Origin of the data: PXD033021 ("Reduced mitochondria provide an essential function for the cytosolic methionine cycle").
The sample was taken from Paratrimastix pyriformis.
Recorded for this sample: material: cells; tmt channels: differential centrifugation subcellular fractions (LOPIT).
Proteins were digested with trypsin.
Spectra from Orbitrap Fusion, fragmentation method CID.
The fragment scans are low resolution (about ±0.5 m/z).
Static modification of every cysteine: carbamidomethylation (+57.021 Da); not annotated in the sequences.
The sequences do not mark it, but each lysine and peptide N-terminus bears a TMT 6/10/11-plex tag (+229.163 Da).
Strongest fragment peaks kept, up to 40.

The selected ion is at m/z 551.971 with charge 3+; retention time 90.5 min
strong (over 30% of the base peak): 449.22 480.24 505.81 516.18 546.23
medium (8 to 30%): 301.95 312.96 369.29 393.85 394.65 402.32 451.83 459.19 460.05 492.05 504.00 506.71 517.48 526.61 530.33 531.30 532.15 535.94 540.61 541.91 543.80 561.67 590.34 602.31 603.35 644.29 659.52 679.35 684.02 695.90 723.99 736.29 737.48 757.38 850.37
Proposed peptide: HAGEICLLENLR
Match confidence: almost certain, 99%
Elemental formula: C68[13C]4H121N20[15N]O21S; Explained intensity: 39%; Backbone bonds with an ion: 7 of 11; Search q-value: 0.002; Protein: Phosphoglycerate kinase (PGK, A0SNX2); Position in protein: 107-118; Neutral mass: 1652.891 Da; Cleavage: one end was not made by the enzyme
Assignments:
- precursor-18^3, 546.23
- b7^2, 505.81
- y8^2, 516.18
- b6^2, 449.22
- y4, 531.30
- y5 or y11^2, 644.29
- b5^2, 369.29
- y7^2, 459.19
- y6, 757.38
- b10^2, 684.02
- y3, 402.32